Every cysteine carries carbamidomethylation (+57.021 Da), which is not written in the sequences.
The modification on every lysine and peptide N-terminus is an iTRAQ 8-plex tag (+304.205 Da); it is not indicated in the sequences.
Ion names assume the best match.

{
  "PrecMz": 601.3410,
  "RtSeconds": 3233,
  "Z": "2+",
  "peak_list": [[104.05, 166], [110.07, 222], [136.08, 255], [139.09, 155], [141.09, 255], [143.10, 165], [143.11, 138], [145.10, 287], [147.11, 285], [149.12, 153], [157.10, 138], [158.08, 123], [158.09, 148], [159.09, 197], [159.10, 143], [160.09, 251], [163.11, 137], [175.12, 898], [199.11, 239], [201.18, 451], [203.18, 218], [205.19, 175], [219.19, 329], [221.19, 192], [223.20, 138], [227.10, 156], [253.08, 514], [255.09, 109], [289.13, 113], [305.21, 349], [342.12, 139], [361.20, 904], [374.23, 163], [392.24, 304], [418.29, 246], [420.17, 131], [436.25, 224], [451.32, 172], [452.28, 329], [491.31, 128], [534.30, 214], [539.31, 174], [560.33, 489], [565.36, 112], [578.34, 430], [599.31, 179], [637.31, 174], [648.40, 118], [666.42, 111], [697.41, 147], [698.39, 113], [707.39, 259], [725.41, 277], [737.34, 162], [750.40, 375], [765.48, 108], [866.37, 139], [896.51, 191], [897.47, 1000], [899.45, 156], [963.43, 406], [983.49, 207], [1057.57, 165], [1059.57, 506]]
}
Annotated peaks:
| m/z | ion |
|---|---|
| 104.05 | M immonium |
| 158.09 | y1-NH3 |
| 175.12 | y1 |
| 289.13 | y2-NH3 |
| 420.17 | y3-NH3 |
| 452.28 | b1 |
| 565.36 | b2 |
| 637.31 | y5 |
| 648.40 | b3-H2O |
| 666.42 | b3 |
| 750.40 | y6 |
| 765.48 | b4 |
| 896.51 | b5 |
What it could be:
  FLTVMMR: 0.99
Modified residues: only the fixed ones
Molecular formula: C47[13C]7H92N13[15N]O12S2
Calculated monoisotopic mass: 1200.6666 Da
Mass error: +0.7 ppm
Share of listed intensity explained: 19%
Backbone bonds with an ion: 6 of 6
Protein match: Ribosomal protein S24 (C7M84_020799, A0A423SB40)
Position in protein: 37-43
Protein's organism: Penaeus vannamei
Order not shown by the fragments: none

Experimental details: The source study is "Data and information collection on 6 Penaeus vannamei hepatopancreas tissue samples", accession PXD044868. The sample analysed here came from Penaeus vannamei. Recorded for this sample: material: hepatopancreas; treatment: white spot syndrome virus infection; time: 12 h post infection. The peptides result from digestion with trypsin. Instrument = Q Exactive HF.